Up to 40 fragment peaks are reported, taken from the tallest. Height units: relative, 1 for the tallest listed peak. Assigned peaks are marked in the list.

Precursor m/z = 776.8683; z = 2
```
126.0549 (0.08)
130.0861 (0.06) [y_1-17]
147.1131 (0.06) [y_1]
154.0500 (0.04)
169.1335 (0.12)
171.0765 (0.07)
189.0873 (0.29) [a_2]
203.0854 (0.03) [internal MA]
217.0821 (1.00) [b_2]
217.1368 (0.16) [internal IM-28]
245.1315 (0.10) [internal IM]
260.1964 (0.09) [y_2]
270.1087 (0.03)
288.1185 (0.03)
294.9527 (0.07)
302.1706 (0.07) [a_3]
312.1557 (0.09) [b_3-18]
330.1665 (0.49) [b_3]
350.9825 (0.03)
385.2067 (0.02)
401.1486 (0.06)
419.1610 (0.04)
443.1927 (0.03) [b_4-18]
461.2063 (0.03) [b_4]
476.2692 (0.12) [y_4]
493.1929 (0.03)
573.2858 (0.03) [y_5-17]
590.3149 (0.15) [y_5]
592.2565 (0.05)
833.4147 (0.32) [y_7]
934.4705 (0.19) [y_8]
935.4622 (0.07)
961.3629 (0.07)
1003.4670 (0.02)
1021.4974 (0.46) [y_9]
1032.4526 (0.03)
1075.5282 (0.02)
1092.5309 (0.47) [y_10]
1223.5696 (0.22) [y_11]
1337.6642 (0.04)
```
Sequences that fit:
  SEIMASTGWNSELK	confident
Mods: none | Formula: C66H105N17O24S | Calculated monoisotopic mass: 1551.7239 Da | Intensity explained: 83% | Cleavages seen: 10 of 13 | Protein match: Uncharacterized protein C9orf43 (C9orf43, Q8TAL5) | Location: 427-440 | Residues the ladder does not order: S1-E2, G8-W9, S11-E12

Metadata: The sample is from Homo sapiens. Fragmentation by HCD.